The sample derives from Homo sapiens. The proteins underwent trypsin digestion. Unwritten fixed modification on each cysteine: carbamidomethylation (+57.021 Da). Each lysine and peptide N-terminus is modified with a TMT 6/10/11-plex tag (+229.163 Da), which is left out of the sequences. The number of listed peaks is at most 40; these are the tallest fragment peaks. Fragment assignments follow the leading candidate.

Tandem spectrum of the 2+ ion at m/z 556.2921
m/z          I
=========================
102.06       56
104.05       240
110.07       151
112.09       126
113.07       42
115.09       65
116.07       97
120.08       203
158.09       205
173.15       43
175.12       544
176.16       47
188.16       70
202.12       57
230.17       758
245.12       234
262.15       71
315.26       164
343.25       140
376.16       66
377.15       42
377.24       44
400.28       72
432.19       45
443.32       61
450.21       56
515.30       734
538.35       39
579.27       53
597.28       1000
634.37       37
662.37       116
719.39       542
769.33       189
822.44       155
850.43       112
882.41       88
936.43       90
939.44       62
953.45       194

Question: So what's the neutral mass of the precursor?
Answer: Using (m/z − 1.00728) × 2, the mass is 1110.570 Da.

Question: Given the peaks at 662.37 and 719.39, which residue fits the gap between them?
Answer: They sit 57.02 apart, and that matches glycine (G) (residue mass 57.02).

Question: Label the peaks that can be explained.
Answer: 175.12 [y1 +R], 262.15 [y2 +S], 450.21 [y4 +GM], 597.28 [y5 +F], 769.33 [y7 +GD], 343.25 [b1 +I], 400.28 [b2 +G], 515.30 [b3 +D], 662.37 [b4 +F], 719.39 [b5 +G], 850.43 [b6 +M], 158.09 [y1-NH3], 245.12 [y2-NH3], 376.16 [y3-NH3], 579.27 [y5-H2O], 315.26 [a1], 634.37 [a4], 822.44 [a6], 377.15 [internal-GDFG], 104.05 [imm M], 112.09 [imm R-NH3], 120.08 [imm F], 230.17 [whole tag]

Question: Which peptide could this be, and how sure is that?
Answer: IGDFGMSR, confident, 99%